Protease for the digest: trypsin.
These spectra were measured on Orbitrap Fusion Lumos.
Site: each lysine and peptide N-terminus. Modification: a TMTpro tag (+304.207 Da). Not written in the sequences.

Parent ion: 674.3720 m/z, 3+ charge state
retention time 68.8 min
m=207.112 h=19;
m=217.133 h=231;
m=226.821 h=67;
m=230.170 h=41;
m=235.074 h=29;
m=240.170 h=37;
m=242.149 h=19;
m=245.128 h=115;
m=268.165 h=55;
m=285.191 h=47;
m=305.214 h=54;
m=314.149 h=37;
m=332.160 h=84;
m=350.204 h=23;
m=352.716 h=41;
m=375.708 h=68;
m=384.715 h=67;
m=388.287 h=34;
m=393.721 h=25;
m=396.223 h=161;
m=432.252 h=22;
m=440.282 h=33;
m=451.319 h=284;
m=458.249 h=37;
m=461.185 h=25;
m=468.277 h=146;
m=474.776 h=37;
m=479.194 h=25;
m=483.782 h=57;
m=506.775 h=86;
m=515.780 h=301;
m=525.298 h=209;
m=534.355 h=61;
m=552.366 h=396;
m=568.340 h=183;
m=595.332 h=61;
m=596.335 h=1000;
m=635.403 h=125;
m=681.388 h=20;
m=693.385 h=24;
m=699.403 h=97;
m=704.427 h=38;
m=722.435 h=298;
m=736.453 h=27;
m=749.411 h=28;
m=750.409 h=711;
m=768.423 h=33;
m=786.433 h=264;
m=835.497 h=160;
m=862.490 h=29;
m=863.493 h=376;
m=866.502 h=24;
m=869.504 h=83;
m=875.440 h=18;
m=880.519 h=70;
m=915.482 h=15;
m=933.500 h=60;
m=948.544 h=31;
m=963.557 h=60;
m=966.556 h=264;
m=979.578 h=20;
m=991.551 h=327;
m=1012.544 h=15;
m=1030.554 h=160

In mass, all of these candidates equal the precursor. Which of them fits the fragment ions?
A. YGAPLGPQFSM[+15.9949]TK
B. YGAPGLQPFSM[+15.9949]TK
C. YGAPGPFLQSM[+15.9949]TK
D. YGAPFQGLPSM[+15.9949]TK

Answer B: YGAPGLQPFSM[+15.9949]TK. A count of matched b and y ions gives 12 for A, 16 for B, 11 for C and 10 for D.

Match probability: 0.99
Fragment ions: b3 at 596.335; b5 at 750.409; y2 at 552.366; b6 at 863.493; b7 at 991.551; y6(2+) at 515.780; y4-CH4SO at 722.435; y1 at 451.319; y4 at 786.433; y6-CH4SO at 966.556; internal PF-CO at 217.133; b2 at 525.298; a3 at 568.340; internal PGLQ at 396.223; a6 at 835.497; y6 at 1030.554; b1 at 468.277; y3-CH4SO at 635.403; internal PF at 245.128; y3 at 699.403; y6-H2O(2+) at 506.775; internal PFS at 332.160; y5-CH4SO at 869.504; y4-H2O(2+) at 384.715; y2-H2O at 534.355; y5 at 933.500; a7 at 963.557; y6-CH4SO(2+) at 483.782; internal PGL at 268.165; cleaved tag at 305.214; y5-H2O(2+) at 458.249; internal PFS-H2O at 314.149; y4-H2O at 768.423; a1 at 440.282; internal SM[+15.9949] at 235.074; internal PFSM[+15.9949] at 479.194; y4(2+) at 393.721; b4 at 693.385; y3(2+) at 350.204; y3-H2O at 681.388; internal LQ at 242.149; y5-H2O at 915.482; y6-H2O at 1012.544